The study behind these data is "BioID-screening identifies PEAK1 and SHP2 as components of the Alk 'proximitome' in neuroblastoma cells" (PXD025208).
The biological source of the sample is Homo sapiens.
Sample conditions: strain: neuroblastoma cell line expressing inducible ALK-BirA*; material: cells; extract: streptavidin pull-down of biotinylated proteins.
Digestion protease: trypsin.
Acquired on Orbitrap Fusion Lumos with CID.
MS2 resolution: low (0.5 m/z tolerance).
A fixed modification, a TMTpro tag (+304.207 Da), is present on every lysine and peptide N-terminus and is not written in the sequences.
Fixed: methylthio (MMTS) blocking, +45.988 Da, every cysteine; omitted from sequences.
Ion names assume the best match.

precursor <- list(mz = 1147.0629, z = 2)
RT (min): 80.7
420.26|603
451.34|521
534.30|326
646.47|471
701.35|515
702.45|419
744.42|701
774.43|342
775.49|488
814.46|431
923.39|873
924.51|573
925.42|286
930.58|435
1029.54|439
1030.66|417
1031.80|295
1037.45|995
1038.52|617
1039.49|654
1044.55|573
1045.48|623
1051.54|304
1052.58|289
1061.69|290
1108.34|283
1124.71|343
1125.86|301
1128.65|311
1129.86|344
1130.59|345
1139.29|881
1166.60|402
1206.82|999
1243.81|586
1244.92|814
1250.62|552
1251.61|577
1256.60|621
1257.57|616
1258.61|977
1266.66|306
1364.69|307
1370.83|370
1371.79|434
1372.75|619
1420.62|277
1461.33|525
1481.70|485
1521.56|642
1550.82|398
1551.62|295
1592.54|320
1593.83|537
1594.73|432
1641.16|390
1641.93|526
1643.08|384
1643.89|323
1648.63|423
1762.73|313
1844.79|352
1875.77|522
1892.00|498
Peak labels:
| m/z | ion |
|---|---|
| 451.34 | y(1) +K |
| 701.35 | y(3) +CT |
| 814.46 | y(4) +I |
| 1044.55 | y(6) +TE |
| 1256.60 | y(8) +PD |
| 1370.83 | y(9) +N |
| 420.26 | b(1) +D |
| 646.47 | b(3) +IL |
| 774.43 | b(4) +Q |
| 923.39 | b(5) +C |
| 1037.45 | b(6) +N |
| 924.51 | b(5) iso1 |
| 1038.52 | b(6) iso1 |
| 1257.57 | y(8) iso1 |
ID: DILQCNPDTEICTK [confident, 99%]
Modifications: only the fixed ones
Molecular formula: C83[13C]14H163N19[15N]4O31S4
Precursor error: -0.3 ppm
Matched intensity: 26%
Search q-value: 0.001
Neutral mass: 2292.111 Da
Order not fixed by the main ion series: P7-D8, T9-E10, C12-T13